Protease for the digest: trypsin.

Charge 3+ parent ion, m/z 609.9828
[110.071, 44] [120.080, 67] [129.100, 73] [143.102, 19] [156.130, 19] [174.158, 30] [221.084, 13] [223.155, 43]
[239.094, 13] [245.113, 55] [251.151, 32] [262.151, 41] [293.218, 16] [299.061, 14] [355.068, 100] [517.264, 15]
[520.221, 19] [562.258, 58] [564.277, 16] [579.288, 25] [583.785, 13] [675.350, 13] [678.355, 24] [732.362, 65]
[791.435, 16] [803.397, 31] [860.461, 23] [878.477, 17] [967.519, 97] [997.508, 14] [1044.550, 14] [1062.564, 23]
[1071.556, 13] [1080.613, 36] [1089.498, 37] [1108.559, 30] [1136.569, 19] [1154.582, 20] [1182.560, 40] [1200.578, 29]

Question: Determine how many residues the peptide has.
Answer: 17 amino acid residues.

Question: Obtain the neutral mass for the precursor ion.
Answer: Using (m/z − 1.00728) × 3, the mass is 1826.927 Da.

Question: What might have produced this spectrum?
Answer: IDNHVVLSFAGLNADSR, 99%

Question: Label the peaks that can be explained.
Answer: {"Imm-H": 110.071, "Imm-F": 120.080, "y2": 262.151, "y5": 562.258, "b5": 579.288, "y6": 675.350, "b6": 678.355, "y7": 732.362, "b7": 791.435, "y8": 803.397, "b8-H2O": 860.461, "b8": 878.477, "b11-NH3": 1136.569}

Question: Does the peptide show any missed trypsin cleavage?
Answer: No missed sites.

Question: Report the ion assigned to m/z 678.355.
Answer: The ion b6 gives the peak at m/z 678.355; it corresponds to the first 6 residues (IDNHVV), charge 1+.

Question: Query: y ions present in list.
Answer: y2, y5, y6, y7 and y8.